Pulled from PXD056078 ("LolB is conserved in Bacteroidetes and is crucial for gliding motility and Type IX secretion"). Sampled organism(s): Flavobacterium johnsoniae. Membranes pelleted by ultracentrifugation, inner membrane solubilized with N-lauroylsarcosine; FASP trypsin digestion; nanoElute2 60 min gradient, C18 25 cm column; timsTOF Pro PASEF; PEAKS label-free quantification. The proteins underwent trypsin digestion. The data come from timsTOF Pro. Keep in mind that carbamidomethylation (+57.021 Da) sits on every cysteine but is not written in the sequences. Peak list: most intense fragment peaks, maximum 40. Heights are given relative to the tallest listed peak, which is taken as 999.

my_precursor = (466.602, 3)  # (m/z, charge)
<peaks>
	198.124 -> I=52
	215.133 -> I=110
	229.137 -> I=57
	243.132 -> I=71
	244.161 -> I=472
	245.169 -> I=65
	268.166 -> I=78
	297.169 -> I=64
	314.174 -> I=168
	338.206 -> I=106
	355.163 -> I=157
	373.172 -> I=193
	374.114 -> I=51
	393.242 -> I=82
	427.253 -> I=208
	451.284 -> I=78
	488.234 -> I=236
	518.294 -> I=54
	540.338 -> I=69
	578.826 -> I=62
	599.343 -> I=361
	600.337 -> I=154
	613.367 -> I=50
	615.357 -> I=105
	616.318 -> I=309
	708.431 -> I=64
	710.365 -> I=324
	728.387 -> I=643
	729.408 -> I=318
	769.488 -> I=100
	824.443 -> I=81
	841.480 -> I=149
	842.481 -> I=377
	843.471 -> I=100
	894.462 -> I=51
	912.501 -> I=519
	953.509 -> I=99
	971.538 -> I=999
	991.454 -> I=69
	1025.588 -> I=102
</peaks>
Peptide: ELAIEILKEDPK
Certainty: 99%
Mods: none; Elemental formula: C63H108N14O21; Theoretical neutral mass: 1396.7813 Da; Matched intensity: 47%; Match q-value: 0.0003; Precursor neutral mass: 1396.784 Da; Residues the ladder does not order: E1-L2, E9-D10, P11-K12
Marked peaks: 971.538 (y8); 244.161 (y2); 842.481 (y7); 729.408 (y6); 616.318 (y5); 488.234 (y4); 427.253 (b4); 373.172 (internal KED); 314.174 (b3); 953.509 (y8-H2O); 243.132 (b2)